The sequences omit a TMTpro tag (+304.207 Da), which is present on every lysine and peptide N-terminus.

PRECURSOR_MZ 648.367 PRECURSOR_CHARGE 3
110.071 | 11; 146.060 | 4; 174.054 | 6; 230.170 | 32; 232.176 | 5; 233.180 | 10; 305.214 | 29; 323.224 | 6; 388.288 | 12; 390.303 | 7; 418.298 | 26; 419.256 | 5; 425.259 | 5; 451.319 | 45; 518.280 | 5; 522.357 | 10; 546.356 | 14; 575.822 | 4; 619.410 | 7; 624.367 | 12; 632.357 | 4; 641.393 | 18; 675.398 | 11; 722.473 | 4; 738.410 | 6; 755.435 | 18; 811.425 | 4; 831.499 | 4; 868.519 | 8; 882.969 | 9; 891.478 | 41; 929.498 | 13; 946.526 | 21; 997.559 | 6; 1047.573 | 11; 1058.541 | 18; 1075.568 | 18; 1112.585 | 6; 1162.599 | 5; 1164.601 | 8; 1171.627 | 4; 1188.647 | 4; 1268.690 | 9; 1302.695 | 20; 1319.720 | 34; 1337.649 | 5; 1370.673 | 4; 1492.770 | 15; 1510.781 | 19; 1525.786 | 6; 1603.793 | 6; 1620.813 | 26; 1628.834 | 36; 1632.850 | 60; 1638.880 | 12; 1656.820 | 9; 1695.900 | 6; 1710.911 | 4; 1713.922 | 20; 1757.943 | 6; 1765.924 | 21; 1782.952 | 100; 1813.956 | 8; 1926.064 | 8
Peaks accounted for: 451.319 = y(1), 641.393 = y(2), 755.435 = y(3), 868.519 = y(4), 997.559 = y(5), 1112.585 = y(6), 1268.690 = y(7), 1525.786 = y(9), 418.298 = b(1), 546.356 = b(2), 675.398 = b(3), 831.499 = b(4), 946.526 = b(5), 1075.568 = b(6), 1188.647 = b(7), 1302.695 = b(8), 1492.770 = b(9), 624.367 = y(2)-NH3, 738.410 = y(3)-NH3, 929.498 = b(5)-NH3, 1058.541 = b(6)-NH3, 1171.627 = b(7)-NH3, 390.303 = a(1), 1047.573 = a(6), 305.214 = cleaved tag
Sequence: IQERDELNW[Trp->Kynurenin]K
Conf.: highly likely
PTMs: oxidation to kynurenine on W9; Explained intensity: 38%; Cleavages seen: 9 of 9; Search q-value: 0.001; Source protein: Alpha-2-macroglobulin receptor-associated protein (Lrpap1, P55302); Position in protein: 88-97; Taxon: Mus musculus; Precursor neutral mass: 1942.079 Da

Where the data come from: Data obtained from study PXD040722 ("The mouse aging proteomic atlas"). Origin (species): Mus musculus. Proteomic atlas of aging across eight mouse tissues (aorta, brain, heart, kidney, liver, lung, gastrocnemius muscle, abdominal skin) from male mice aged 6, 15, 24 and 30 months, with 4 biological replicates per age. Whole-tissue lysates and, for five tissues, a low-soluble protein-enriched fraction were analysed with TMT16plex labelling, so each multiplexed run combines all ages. Experimental condition: strain: C57BL/6J; genotype: wild type; mixed in run: ages 6, 15, 24 and 30 months. Protease for the digest: trypsin. Spectrometer: Orbitrap Fusion Lumos.